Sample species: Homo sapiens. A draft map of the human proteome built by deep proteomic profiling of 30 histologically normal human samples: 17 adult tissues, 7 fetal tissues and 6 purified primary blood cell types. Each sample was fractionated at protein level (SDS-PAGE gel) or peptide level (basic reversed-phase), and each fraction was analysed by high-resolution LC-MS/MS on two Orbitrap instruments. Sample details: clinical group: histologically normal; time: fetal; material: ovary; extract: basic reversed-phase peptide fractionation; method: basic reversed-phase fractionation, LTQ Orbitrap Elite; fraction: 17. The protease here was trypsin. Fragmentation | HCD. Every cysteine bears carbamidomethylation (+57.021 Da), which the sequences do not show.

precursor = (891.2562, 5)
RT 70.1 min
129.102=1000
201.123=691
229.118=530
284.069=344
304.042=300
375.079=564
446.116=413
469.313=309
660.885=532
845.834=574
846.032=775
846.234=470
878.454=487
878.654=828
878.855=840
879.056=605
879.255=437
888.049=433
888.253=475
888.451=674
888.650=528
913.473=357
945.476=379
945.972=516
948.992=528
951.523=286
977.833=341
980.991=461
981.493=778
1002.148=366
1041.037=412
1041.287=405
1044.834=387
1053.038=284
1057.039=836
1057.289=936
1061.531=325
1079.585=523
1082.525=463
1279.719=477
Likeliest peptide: VEPLRNELQKLEDDAKDNQQKANEVEQM(ox)IRDLEASIAR
Estimated probability: 60%
Other contenders: anything else (40%)
What each peak is:
  201.123 a2
  229.118 b2
  660.885 b11 2+
  878.454 precursor-CH4SO 5+
  878.654 precursor-CH4SO 5+ iso1
  878.855 precursor-CH4SO 5+ iso2
  879.056 precursor-CH4SO 5+ iso3
  888.451 y15 2+
  913.473 y16-CH4SO 2+
  945.476 y16 2+
  945.972 y16 2+ iso1
  948.992 y17-CH4SO 2+
  951.523 b8
  980.991 y17 2+
  981.493 y17 2+ iso1
  1044.834 y27 3+
  1079.585 b9
  1082.525 y28 3+